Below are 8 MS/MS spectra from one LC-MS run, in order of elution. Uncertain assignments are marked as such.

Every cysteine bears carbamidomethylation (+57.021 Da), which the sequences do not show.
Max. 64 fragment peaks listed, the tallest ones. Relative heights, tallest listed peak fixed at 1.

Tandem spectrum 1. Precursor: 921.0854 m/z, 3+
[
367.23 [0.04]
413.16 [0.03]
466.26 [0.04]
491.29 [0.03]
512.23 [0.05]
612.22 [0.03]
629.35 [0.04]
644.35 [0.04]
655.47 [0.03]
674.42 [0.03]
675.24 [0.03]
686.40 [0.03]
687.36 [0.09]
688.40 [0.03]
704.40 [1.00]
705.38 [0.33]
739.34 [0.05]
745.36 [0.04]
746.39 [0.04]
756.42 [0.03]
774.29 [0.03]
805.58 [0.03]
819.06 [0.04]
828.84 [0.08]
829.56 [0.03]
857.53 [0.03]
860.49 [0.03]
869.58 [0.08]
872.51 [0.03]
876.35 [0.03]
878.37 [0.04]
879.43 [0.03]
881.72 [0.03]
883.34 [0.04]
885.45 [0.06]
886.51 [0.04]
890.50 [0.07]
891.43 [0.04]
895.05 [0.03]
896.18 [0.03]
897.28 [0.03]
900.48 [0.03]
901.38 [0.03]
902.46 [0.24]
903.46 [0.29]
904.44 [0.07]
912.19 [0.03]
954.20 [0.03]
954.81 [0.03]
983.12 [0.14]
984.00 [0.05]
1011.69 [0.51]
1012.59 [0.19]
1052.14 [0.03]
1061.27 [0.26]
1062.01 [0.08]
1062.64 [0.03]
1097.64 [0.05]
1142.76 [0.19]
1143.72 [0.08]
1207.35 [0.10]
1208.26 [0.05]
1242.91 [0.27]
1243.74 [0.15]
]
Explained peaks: 655.47 = y6+, 885.45 = y8+, 819.06 = y14++, 869.58 = y15++, 983.12 = y18++, 1011.69 = y19++, 1061.27 = y20++, 1142.76 = y21++, 1207.35 = y22++, 1242.91 = y23++, 828.84 = y23+++, 739.34 = b6+
Assignment: IYAEYVGGAVTCDAHHMTEPQPEGK selected as M+1 99%

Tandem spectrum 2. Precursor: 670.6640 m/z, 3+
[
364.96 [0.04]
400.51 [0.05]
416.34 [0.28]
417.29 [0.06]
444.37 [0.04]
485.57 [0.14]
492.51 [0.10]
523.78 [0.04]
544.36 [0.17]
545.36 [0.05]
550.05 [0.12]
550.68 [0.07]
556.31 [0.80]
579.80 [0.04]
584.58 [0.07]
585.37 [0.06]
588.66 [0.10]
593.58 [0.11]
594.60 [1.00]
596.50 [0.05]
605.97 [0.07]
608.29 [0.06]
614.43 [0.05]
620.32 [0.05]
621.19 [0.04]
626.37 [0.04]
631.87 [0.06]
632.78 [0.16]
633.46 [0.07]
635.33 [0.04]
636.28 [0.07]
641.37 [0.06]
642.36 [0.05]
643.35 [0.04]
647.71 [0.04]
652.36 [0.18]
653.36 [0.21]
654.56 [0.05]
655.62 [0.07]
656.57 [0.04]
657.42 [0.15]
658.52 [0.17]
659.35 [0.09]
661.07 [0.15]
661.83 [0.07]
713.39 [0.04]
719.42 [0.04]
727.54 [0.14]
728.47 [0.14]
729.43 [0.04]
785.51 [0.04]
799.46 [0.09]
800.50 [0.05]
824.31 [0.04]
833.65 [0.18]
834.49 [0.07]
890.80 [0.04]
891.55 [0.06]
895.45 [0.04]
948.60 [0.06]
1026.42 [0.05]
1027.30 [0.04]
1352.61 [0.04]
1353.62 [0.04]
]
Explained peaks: 416.34 = y4+, 544.36 = y5+, 657.42 = y6+, 728.47 = y7+, 799.46 = y8+, 492.51 = y10++, 550.05 = y11++, 593.58 = y12++, 727.54 = y14++, 485.57 = y14+++, 833.65 = y16++, 594.60 = y17+++, 948.60 = y18++, 824.31 = b7+, 1026.42 = b9+, 605.97 = b11++, 641.37 = b12++, 1352.61 = b13+, 556.31 = b5+ or y16+++, 588.66 = y17-H2O+++ or y17-NH3+++, 417.29 = y4+ M+1, 545.36 = y5+ M+1, 729.43 = y7+ M+1, 800.50 = y8+ M+1, 1027.30 = b9+ M+1, 1353.62 = b13+ M+1
Assignment: IDDPDHMSDLAAAIKPGSR selected as M+1 99%

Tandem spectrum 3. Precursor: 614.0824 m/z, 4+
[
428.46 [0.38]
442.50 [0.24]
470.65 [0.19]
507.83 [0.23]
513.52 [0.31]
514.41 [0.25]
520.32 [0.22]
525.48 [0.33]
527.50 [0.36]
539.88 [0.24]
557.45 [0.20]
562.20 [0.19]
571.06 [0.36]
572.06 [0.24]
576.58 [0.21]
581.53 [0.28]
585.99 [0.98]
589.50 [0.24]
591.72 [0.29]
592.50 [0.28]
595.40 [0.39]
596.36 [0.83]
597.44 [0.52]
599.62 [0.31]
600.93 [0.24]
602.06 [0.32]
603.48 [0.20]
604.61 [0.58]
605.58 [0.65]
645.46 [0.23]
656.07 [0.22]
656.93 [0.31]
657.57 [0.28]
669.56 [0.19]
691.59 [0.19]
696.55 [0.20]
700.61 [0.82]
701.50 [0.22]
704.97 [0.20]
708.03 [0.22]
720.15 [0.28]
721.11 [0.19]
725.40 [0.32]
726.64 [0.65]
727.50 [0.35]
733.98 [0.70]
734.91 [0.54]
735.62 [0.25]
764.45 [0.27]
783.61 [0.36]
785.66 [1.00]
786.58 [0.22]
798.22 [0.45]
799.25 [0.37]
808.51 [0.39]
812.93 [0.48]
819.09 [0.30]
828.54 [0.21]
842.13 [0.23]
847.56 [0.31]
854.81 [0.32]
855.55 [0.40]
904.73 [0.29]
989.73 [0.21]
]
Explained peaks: 525.48 = y4+, 657.57 = y12++, 442.50 = b7++, 527.50 = b9++, 571.06 = b10++, 599.62 = b11++, 656.07 = b12++, 828.54 = b15++, 589.50 = b5-H2O+
Assignment: IHDKLYLGLSGLQ[+0.9840]TDATTLHQK 70% / IHDKLYLGLSGLQTDATTLHQK selected as M+1 15%
The extra dalton could be deamidation or an isotope peak.

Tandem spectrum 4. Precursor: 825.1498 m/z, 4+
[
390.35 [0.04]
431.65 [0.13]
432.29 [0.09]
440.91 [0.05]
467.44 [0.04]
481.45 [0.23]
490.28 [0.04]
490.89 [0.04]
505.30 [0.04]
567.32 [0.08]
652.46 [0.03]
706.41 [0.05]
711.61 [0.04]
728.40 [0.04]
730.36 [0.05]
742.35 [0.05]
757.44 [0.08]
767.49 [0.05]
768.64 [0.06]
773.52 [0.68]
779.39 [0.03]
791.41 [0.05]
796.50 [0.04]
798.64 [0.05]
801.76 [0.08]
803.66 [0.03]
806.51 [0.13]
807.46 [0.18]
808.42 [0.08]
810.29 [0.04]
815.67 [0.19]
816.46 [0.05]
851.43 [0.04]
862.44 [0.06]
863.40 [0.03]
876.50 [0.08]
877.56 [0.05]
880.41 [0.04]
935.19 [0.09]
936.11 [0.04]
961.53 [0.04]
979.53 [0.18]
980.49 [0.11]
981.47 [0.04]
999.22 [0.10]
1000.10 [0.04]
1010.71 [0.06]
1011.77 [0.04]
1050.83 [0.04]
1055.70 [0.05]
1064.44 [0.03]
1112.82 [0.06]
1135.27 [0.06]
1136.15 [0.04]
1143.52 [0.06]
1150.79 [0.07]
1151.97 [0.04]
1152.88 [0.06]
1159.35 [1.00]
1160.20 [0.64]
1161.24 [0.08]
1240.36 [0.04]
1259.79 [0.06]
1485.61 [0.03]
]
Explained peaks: 706.41 = y6+, 876.50 = y8+, 798.64 = y15++, 1010.71 = y18++, 1159.35 = y21++, 773.52 = y21+++, 806.51 = y22+++, 779.39 = b7+, 390.35 = b7++, 880.41 = b8+, 440.91 = b8++, 979.53 = b9+, 807.46 = b22+++, 862.44 = b8-H2O+, 961.53 = b9-H2O+, 935.19 = b26-H2O+++ or b26-NH3+++, 877.56 = y8+ M+1, 980.49 = b9+ M+1
Assignment: HGHVNYATVPSICYTHPEVASVGLTEEEAK selected as M+2 90%

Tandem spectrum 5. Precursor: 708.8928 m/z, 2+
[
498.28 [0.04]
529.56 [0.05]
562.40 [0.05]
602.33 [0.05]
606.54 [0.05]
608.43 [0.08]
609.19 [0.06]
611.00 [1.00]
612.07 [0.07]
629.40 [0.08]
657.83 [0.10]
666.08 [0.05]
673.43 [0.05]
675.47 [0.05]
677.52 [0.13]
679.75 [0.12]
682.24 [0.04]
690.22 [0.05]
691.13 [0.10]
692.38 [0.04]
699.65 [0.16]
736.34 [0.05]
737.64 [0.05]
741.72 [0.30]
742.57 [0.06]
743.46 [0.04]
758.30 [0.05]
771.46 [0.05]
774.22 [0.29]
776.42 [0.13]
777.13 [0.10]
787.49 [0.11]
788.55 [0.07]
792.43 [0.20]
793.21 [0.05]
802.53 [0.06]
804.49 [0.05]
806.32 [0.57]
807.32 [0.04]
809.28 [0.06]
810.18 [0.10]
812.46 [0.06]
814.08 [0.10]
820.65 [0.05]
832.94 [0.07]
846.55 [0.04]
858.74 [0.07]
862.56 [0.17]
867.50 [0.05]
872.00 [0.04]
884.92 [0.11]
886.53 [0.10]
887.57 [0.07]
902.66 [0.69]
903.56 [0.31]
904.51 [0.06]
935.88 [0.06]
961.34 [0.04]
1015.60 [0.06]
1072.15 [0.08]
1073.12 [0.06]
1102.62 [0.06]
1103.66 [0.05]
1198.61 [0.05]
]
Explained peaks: 673.43 = y6+, 787.49 = y7+, 886.53 = y8+, 1015.60 = y9+, 1102.62 = y10+, 608.43 = y11++, 629.40 = b6+, 699.65 = prec-H2O++, 788.55 = y7+ M+1, 887.57 = y8+ M+1, 1103.66 = y10+ M+1
Assignment: AELSEVNTQLLAK selected as M+1 99%

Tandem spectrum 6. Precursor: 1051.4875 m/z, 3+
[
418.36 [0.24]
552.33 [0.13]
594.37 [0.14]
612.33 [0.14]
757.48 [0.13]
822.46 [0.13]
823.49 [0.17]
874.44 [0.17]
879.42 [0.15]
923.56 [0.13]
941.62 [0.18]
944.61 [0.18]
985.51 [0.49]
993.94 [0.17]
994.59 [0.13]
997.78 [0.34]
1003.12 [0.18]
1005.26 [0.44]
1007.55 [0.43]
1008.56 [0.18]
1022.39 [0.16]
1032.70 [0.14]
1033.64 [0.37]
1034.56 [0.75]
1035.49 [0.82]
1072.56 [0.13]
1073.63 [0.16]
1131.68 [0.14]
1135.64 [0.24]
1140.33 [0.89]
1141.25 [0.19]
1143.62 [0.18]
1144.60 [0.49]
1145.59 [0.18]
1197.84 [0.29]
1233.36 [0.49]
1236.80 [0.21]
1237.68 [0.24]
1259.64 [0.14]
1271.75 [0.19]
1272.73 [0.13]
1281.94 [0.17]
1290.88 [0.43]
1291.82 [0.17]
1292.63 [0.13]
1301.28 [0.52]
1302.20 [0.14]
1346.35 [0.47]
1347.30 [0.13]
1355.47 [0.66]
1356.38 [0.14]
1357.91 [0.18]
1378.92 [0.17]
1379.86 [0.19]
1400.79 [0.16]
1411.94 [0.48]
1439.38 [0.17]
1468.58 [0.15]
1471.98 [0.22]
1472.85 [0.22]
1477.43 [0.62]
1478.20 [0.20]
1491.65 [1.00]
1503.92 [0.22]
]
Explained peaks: 552.33 = y4+, 1007.55 = y8+, 1144.60 = y9+, 1259.64 = y10+, 997.78 = y16++, 1140.33 = y19++, 1197.84 = y20++, 1233.36 = y21++, 1290.88 = y22++, 1355.47 = y23++, 1411.94 = y24++, 941.62 = y24+++, 1477.43 = y25++, 985.51 = y25+++, 874.44 = b8+, 1005.26 = b18++, 1073.63 = b19++, 1301.28 = b23++, 1357.91 = b24++, 1439.38 = b25++, 1503.92 = b26++, 1003.12 = b26+++, 1008.56 = y8+ M+1, 1145.59 = y9+ M+1
Assignment: AQMIEDADGLDKVEHLQDHPNEDLYEK 99%

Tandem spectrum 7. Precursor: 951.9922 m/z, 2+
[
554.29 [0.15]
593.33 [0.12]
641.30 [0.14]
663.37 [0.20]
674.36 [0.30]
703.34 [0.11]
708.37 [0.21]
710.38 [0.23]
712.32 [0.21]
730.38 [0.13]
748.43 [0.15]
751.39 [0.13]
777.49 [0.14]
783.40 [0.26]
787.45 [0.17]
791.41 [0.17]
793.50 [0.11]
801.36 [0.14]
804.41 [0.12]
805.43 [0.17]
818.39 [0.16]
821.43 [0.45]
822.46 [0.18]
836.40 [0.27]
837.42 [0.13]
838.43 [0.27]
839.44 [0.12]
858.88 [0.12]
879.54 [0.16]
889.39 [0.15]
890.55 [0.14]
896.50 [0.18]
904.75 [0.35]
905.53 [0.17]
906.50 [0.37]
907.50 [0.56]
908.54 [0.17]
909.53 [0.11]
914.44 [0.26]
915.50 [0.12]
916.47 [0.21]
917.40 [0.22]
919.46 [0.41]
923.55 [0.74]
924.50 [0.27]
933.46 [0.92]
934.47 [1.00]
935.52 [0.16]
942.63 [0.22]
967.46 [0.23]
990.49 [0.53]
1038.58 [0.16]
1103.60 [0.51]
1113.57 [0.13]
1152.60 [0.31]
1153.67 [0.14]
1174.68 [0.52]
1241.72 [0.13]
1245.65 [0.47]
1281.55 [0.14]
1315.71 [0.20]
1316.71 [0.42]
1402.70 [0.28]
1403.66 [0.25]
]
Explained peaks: 554.29 = y4+, 710.38 = y6+, 838.43 = y7+, 967.46 = y8+, 1038.58 = y9+, 1152.60 = y10+, 1315.71 = y11+, 1402.70 = y12+, 821.43 = y7-NH3+, 917.40 = b9-H2O+, 836.40 = a8+, 942.63 = prec-H2O++, 822.46 = y7-NH3+ M+1, 839.44 = y7+ M+1, 1153.67 = y10+ M+1, 1403.66 = y12+ M+1
Assignment: SVSLLSYNAEQGVLEHR selected as M+1 99%

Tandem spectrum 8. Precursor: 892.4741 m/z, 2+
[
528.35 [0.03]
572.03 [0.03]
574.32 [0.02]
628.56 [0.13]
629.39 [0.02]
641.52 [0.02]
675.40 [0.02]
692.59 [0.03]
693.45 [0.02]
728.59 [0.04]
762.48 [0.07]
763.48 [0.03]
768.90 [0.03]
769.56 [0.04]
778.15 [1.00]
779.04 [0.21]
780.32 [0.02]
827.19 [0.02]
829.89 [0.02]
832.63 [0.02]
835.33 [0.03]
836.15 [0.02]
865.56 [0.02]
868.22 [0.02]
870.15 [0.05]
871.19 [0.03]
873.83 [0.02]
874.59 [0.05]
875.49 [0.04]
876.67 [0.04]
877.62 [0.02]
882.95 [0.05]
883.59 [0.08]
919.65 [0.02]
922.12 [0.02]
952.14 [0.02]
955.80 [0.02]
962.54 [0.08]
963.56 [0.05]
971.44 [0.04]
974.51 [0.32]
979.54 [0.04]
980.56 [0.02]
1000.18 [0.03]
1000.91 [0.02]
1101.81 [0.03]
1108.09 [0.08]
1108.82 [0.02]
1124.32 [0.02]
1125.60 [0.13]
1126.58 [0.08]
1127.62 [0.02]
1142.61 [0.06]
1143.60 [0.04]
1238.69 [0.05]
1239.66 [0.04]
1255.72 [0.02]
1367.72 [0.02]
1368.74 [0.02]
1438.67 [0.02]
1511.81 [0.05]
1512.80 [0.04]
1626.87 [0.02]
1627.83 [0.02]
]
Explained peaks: 692.59 = y5+, 979.54 = y8+, 1142.61 = y9+, 572.03 = y9++, 628.56 = y10++, 728.59 = y12++, 778.15 = y13++, 528.35 = b5+, 641.52 = b6+, 1511.81 = b13+, 675.40 = y5-NH3+, 762.48 = y6-NH3+, 874.59 = y7-H2O+, 962.54 = y8-NH3+, 1125.60 = y9-NH3+, 1238.69 = y10-NH3+, 1367.72 = y11-NH3+, 882.95 = prec-H2O++, 763.48 = y6-NH3+ M+1, 963.56 = y8-NH3+ M+1, 980.56 = y8+ M+1, 1126.58 = y9-NH3+ M+1, 1143.60 = y9+ M+1, 1239.66 = y10-NH3+ M+1, 1368.74 = y11-NH3+ M+1, 1512.80 = b13+ M+1
Assignment: LDVAEIYSLSTYRPR selected as M+1 99%

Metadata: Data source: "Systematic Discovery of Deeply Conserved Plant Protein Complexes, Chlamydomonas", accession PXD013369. Source species: Chlamydomonas reinhardtii. Conditions of this sample: run type: fraction series; material: whole cells; fraction: 50. Protein cleavage by trypsin. Frag. method: CID. Fragment tolerance: 0.5 m/z.